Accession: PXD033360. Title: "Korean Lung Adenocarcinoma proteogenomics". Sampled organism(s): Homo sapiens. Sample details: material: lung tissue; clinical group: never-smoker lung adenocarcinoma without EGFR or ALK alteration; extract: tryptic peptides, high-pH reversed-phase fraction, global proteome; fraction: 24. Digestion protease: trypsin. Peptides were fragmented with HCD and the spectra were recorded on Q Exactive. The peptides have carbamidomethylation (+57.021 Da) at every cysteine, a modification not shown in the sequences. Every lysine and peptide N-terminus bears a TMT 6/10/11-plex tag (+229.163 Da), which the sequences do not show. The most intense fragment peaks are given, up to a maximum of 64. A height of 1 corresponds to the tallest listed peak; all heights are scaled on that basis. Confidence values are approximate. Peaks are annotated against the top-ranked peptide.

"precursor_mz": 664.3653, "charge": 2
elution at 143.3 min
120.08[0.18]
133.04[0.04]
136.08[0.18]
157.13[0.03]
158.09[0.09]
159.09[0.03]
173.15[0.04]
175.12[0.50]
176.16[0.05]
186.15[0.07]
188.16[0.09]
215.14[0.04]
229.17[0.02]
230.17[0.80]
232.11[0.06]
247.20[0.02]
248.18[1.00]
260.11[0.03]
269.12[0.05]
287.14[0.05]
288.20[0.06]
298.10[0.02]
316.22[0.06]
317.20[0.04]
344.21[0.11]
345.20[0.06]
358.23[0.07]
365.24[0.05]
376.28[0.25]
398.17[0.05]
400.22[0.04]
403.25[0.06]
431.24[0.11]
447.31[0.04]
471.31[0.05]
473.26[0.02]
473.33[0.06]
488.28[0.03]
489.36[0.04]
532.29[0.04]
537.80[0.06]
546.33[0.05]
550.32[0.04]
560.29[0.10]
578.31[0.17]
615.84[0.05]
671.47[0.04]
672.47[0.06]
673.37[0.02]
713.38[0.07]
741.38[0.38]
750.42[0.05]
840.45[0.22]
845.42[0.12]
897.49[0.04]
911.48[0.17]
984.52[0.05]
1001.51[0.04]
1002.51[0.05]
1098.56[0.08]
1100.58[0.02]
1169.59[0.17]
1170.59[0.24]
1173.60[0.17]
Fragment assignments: 175.12 = y1 | 488.28 = y4 | 750.42 = y6 | 897.49 = y7 | 984.52 = y8 | 344.21 = b1 | 431.24 = b2 | 578.31 = b3 | 741.38 = b4 | 840.45 = b5 | 911.48 = b6 | 158.09 = y1-NH3 | 287.14 = y2-NH3 | 400.22 = y3-NH3 | 316.22 = a1 | 403.25 = a2 | 550.32 = a3 | 713.38 = a4 | 398.17 = int SFY | 120.08 = imm(F) | 136.08 = imm(Y) | 230.17 = tag ion
Proposed peptides: {"NSFYVALER": "high, 99%"}
PTMs: only the fixed ones | Molecular formula: C58[13C]4H95N14[15N]O17 | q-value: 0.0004 | Taxon: Homo sapiens